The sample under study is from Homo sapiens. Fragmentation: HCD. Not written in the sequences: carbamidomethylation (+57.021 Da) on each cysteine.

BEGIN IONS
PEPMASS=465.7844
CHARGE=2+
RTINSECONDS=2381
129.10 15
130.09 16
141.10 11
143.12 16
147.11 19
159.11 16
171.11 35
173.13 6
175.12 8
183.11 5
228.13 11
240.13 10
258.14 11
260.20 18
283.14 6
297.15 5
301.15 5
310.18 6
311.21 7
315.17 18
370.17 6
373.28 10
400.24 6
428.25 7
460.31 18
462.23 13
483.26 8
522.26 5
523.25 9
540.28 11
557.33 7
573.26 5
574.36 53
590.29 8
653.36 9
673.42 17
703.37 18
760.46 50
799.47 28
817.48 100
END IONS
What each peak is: 817.48 y8 | 574.36 y5 | 760.46 y7 | 171.11 b2 | 799.47 y8-H2O | 147.11 y1 | 260.20 y2 | 315.17 internal-NSL | 460.31 y4 | 673.42 y6 | 143.12 a2 | 130.09 y1-NH3 | 129.10 y1-H2O | 540.28 b6-H2O | 258.14 b3 | 240.13 b3-H2O | 373.28 y3 | 653.36 b7-H2O | 557.33 y5-NH3 | 428.25 internal-NSLL | 400.24 y8-H2O(2+) | 283.14 internal-SVN-H2O | 301.15 internal-SVN | 297.15 internal-NSL-H2O
First choice: LGSVNSLLK (prob. 0.99)
PTMs: none
Molecular formula: C41H75N11O13
Calculated mass: 929.5546 Da
Protein match: Nucleotide exchange factor SIL1 (SIL1, Q9H173)
Location: 450-458
Organism: Homo sapiens
Order taken from the database: none